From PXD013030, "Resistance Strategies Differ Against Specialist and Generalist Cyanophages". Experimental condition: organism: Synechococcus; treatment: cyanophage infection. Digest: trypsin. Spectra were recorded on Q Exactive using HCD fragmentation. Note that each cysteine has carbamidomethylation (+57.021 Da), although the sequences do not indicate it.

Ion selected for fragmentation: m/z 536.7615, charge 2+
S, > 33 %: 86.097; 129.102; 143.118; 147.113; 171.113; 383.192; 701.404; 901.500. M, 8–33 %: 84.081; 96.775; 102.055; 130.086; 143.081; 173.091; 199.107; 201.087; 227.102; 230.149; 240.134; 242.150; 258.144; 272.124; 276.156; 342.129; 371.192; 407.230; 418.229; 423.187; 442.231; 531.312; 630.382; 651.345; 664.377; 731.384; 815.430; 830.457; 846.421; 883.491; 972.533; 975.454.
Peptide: PEDGADLVEK
Posterior probability: 99%
Elemental formula: C45H73N11O19
Calculated monoisotopic mass: 1071.5084 Da
Intensity explained: 31%
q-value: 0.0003
Cleavage: one end was not made by the enzyme
Order not fixed by the main ion series: G4-V8
Peak annotations: 147.113 = y1 | 276.156 = y2 | 731.384 = y7 | 846.421 = y8 | 975.454 = y9 | 227.102 = b2 | 342.129 = b3 | 129.102 = y1-H2O | 130.086 = y1-NH3 | 258.144 = y2-H2O | 199.107 = a2 | 84.081 = Imm-K-NH3 | 86.097 = Imm-L/I | 102.055 = Imm-E